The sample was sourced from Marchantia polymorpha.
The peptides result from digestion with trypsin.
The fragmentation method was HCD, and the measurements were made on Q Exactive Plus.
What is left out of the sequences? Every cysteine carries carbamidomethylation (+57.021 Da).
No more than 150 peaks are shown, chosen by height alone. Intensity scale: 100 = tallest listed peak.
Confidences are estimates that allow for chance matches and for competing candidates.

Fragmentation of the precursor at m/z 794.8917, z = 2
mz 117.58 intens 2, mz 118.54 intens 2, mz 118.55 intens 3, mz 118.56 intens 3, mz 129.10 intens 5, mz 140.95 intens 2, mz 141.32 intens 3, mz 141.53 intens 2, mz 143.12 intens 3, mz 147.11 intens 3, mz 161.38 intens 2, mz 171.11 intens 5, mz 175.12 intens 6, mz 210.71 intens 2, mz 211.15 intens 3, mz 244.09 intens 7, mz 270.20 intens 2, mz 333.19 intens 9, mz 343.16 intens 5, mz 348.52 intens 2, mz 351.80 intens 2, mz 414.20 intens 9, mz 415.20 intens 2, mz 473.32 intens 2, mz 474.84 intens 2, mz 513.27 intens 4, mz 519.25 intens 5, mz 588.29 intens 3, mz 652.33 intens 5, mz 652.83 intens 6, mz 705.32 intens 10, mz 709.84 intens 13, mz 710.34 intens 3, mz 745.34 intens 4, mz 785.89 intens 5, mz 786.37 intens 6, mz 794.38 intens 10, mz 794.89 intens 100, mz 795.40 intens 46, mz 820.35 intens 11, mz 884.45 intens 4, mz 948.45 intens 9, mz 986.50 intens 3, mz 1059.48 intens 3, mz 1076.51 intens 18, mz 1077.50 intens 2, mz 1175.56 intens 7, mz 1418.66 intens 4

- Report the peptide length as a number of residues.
  Length: 14 residues.

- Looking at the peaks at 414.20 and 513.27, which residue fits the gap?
  Difference 99.07, in line with valine (V) (residue mass 99.07).

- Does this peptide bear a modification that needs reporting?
  No, none to report.

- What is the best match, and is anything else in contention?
  - AVNEVQKDWADASR	0.99

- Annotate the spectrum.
  precursor++ 794.89 | y9 1076.51 | y12++ 709.84 | y7 820.35 | y6 705.32 | y8 948.45 | b4 414.20 | y3 333.19 | int NE 244.09 | y10 1175.56 | precursor-NH3++ 786.37 | y1 175.12 | b2 171.11 | precursor-H2O++ 785.89 | y5 519.25 | int VNE 343.16 | b5 513.27 | y12 1418.66 | b8 884.45 | y12++ iso1 710.34 | a2 143.12 | y10++ 588.29 | y9-NH3 1059.48 | b4 iso1 415.20

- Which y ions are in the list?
  y1, y3, y5, y6, y7, y8, y9, y10 and y12.